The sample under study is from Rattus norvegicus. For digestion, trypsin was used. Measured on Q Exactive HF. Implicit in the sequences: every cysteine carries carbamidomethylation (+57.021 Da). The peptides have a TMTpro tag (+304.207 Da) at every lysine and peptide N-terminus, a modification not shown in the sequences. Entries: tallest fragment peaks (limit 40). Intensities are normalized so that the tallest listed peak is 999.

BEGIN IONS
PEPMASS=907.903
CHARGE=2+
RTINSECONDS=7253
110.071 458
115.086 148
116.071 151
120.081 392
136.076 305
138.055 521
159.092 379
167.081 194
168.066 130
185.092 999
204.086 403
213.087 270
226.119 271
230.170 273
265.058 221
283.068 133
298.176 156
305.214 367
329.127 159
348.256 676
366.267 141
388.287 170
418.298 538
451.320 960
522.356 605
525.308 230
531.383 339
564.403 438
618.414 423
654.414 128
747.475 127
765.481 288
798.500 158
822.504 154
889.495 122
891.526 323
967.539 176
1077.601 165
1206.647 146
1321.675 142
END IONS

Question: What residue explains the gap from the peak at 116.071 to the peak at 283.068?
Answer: The gap amounts to 166.997; the matching residue is serine (S) with phosphorylation at residue mass 166.998.

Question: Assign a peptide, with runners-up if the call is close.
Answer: ILSFGS[+79.9663]WEDLS[+79.9663]P
Estimated probability: 99%
Not ruled out: none close

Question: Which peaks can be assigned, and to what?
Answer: y1 at 116.071, y2 at 283.068, b1 at 418.298, b2 at 531.383, b3 at 618.414, b4 at 765.481, b5 at 822.504, y2-H3PO4 at 185.092, y2-H2O at 265.058, y3-H3PO4 at 298.176, b4-H2O at 747.475, b6-H3PO4 at 891.526, b7-H3PO4 at 1077.601, b8-H3PO4 at 1206.647, b9-H3PO4 at 1321.675, immonium F at 120.081, immonium W at 159.092, intact tag at 305.214